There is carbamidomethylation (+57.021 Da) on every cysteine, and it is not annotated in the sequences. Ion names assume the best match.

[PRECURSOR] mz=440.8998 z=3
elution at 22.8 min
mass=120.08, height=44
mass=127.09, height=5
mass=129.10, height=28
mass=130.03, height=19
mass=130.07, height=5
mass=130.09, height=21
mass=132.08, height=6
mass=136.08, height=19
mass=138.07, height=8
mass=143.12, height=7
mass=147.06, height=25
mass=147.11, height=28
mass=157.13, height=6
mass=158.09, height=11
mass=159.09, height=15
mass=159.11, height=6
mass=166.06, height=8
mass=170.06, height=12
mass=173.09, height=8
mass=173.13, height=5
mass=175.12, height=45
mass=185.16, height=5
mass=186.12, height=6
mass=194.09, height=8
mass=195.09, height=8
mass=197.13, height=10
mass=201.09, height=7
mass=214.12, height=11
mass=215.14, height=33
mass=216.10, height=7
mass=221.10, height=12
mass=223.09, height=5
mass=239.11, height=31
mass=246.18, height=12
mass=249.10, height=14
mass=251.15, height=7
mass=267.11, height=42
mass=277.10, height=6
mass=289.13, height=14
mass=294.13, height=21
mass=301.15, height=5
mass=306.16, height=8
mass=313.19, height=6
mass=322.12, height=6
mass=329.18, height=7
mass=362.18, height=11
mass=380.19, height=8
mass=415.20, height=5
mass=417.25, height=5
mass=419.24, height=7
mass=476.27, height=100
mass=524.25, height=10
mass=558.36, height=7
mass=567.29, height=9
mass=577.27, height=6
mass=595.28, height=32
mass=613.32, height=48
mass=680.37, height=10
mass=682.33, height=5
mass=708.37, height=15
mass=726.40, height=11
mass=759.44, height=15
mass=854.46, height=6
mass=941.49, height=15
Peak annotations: {"175.12": "y1", "306.16": "y2", "419.24": "y3", "476.27": "y4", "613.32": "y5", "726.40": "y6", "854.46": "y8", "941.49": "y9", "267.11": "b2", "380.19": "b3", "524.25": "b5", "595.28": "b6", "708.37": "b7", "158.09": "y1-NH3", "289.13": "y2-NH3", "249.10": "b2-H2O", "362.18": "b3-H2O", "577.27": "b6-H2O", "239.11": "a2", "567.29": "a6", "195.09": "internal HG", "216.10": "internal SGA", "251.15": "internal LH", "329.18": "internal LSGA"}
First choice: HELSGALHGLMR (confidence 0.99)
Modifications: none
Formula: C56H93N19O16S
Theoretical neutral mass: 1319.6768 Da
Explained intensity: 50%
Bonds covered: 10 of 11
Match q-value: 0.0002
Observed mass: 1319.678 Da
Order taken from the database: H1-E2

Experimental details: Protease for the digest: trypsin. Spectra were acquired by HCD fragmentation; the instrument was Q Exactive HF.